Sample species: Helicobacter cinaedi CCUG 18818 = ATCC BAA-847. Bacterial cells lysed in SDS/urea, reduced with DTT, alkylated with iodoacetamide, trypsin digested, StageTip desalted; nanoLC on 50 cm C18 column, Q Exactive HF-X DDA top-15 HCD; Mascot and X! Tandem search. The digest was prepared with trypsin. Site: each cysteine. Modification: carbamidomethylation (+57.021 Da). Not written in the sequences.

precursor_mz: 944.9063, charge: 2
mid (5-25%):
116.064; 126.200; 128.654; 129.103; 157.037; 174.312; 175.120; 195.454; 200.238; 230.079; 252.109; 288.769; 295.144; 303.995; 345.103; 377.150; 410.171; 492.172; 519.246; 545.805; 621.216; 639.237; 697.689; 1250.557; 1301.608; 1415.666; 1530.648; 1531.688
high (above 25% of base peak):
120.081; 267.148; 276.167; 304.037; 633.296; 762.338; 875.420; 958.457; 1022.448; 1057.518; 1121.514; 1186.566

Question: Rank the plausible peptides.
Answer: FFDNDEVM(ox)IENNETR 0.99

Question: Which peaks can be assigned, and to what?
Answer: 120.081 -> imm. F; 958.457 -> y8-CH4SO; 762.338 -> y6; 267.148 -> a2; 875.420 -> y7; 1022.448 -> y8; 633.296 -> y5; 276.167 -> y2; 1186.566 -> y10-CH4SO; 1121.514 -> y9; 1250.557 -> y10; 295.144 -> b2; 519.246 -> y4; 175.120 -> y1; 410.171 -> b3; 492.172 -> int FDND; 639.237 -> b5; 345.103 -> int DND

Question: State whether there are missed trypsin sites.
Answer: None were missed.

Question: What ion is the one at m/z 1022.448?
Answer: What appears at m/z 1022.448 is y8, namely the last 8 residues (MIENNETR), charge 1+.